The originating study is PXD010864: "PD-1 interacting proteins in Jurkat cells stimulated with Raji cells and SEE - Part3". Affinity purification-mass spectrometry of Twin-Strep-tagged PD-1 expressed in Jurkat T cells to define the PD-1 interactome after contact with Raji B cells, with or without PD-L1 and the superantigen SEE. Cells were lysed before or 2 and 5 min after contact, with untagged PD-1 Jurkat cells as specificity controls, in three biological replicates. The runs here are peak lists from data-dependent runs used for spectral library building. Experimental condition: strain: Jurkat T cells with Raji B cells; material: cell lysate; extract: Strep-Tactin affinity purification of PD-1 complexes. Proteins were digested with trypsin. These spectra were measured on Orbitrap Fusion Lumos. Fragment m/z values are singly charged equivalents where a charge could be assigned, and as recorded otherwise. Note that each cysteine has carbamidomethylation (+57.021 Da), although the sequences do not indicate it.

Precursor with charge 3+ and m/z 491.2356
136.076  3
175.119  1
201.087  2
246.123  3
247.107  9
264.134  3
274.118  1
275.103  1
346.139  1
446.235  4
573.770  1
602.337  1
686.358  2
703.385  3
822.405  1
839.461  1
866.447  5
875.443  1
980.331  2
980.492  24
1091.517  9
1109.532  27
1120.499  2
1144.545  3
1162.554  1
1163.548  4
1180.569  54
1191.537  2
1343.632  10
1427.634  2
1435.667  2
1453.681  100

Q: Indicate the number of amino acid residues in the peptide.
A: It contains 12 residues.

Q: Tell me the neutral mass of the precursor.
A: Result 1470.685 Da; calc: (m/z − 1.00728) × 3.

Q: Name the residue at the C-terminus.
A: Arginine (R).

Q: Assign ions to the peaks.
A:
mz,ion
136.076,immonium Y
175.119,y1
201.087,int. AE
264.134,a2
274.118,b2-H2O
275.103,b2-NH3
346.139,b3-NH3
446.235,y4
602.337,y5
686.358,y6-NH3
703.385,y6
866.447,y7
980.492,y8
1091.517,y9-H2O
1109.532,y9
1162.554,y10-H2O
1163.548,y10-NH3
1180.569,y10
1343.632,y11

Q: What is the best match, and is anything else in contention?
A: QYAENYTRPSSR (0.99)

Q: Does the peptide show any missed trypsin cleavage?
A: Zero.

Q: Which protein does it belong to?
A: Leucine-rich repeat flightless-interacting protein 2 (LRRFIP2, Q9Y608), residues 299 to 310.

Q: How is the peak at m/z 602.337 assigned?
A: The m/z 602.337 peak is y5, meaning the last 5 residues (RPSSR), charge 1+.

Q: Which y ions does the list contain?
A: y1, y4, y5, y6, y7, y8, y9, y10 and y11.